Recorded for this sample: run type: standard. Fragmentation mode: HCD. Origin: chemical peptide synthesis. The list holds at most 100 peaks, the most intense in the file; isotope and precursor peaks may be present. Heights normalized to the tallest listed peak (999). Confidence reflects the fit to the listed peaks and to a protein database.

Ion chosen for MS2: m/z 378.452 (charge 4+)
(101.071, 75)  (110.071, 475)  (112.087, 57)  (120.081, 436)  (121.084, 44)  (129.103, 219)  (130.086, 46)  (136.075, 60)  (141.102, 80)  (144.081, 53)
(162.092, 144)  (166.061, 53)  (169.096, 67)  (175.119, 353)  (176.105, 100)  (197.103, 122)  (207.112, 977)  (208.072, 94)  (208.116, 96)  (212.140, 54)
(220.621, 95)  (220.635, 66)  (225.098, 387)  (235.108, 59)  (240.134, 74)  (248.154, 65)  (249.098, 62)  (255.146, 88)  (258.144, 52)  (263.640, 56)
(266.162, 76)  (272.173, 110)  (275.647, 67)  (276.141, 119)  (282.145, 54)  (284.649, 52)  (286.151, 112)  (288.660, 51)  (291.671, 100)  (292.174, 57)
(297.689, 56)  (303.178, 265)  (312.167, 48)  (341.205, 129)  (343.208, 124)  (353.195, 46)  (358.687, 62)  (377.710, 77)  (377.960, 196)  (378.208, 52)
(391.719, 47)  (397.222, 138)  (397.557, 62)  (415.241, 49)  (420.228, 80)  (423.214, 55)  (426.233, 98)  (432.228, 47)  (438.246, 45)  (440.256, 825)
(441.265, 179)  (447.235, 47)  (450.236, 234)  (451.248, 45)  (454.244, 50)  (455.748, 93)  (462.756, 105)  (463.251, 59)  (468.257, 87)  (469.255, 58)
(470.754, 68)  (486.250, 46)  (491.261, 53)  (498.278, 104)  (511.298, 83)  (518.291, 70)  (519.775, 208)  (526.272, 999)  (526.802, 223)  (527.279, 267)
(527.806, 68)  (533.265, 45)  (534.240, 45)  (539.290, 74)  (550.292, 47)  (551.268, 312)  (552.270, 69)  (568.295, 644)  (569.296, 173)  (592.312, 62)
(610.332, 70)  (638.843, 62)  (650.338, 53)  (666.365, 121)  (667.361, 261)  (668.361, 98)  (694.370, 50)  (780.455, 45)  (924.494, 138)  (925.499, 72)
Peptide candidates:
- SFSHKGSLVQHQR [99%]
Modified residues: none | Calculated mass: 1509.7801 Da | Matched intensity: 50% | Backbone bonds with an ion: 10 of 12 | Residues the ladder does not order: S1-F2, G6-S7
Matched peaks:
- 101.071: imm. Q
- 110.071: imm. H
- 112.087: imm. R-NH3
- 120.081: imm. F
- 121.084: imm. F isotope
- 175.119: y1+
- 197.103: int. SH-CO
- 207.112: a2+
- 208.116: a2+ isotope
- 220.621: y3++
- 225.098: int. SH
- 235.108: b2+
- 240.134: int. GSL-H2O
- 258.144: int. GSL
- 266.162: int. HK
- 276.141: y4-NH3++
- 282.145: b8+++
- 284.649: y4++
- 286.151: y2-NH3+
- 303.178: y2+
- 353.195: int. SHK
- 397.222: y10+++
- 397.557: y10+++ isotope
- 423.214: y3-NH3+
- 426.233: y11+++
- 454.244: y8-NH3++
- 462.756: y8++
- 463.251: b9-H2O++
- 518.291: y9-NH3++
- 526.802: y9++
- 551.268: y4-NH3+
- 552.270: y4-NH3+ isotope
- 568.295: y4+
- 569.296: y4+ isotope
- 638.843: y11++
- 650.338: y5-NH3+
- 667.361: y5+
- 668.361: y5+ isotope
- 780.455: y6+
- 924.494: y8+
- 925.499: y8+ isotope